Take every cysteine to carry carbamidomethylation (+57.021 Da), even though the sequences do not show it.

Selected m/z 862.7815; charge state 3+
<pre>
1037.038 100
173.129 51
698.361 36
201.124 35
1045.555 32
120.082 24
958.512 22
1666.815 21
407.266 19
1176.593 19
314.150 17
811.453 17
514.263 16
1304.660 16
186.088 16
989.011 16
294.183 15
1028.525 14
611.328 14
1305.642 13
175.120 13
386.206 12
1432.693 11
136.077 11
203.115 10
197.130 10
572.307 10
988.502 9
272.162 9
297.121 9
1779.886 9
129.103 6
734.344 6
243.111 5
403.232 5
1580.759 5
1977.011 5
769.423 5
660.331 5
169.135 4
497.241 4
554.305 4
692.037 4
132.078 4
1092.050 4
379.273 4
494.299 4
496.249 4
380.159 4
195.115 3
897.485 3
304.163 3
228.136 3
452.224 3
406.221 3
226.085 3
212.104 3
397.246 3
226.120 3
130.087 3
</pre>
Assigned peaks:
175.120: y1
304.163: y2
554.305: y4
611.328: y5
698.361: y6
811.453: y7
406.221: y7++
958.512: y8
1045.555: y9
1176.593: y10
1304.660: y11
1432.693: y12
1666.815: y14
1779.886: y15
988.502: y17++
1037.038: y18++
201.124: b2
272.162: b3
386.206: b4
514.263: b5
1028.525: y9-NH3
1092.050: y19-H2O++
496.249: b5-H2O
497.241: b5-NH3
173.129: a2
169.135: int. PV-CO
186.088: int. AN
195.115: int. PP
197.130: int. PV
226.120: int. QP
243.111: int. NQ
294.183: int. PPV
314.150: int. ANQ
397.246: int. PVIS
407.266: int. PPVI
494.299: int. PPVIS
120.082: immonium F
989.011: y17++ 13C
Match: TVANQPPVISFQQMSFISGHIER
Est. probability: 0.99
Modifications: none
Molecular formula: C115H180N32O34S
Theoretical neutral mass: 2585.3060 Da
Intensity explained: 83%
Bond coverage: 18 of 22
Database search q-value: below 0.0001
Observed mass: 2585.323 Da
Order not shown by the fragments: T1-V2, P7-V8, S10-F11, H20-I21

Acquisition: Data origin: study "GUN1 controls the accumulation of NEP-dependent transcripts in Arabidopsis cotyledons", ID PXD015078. The origin of the sample is Arabidopsis thaliana. Conditions of this sample: strain: Col-0; genotype: wild type; material: seedlings (cotyledons); treatment: none (no lincomycin); time: 6 days after sowing; extract: soluble protein fraction. enzyme=trypsin. The experiment used Q Exactive as its mass spectrometer.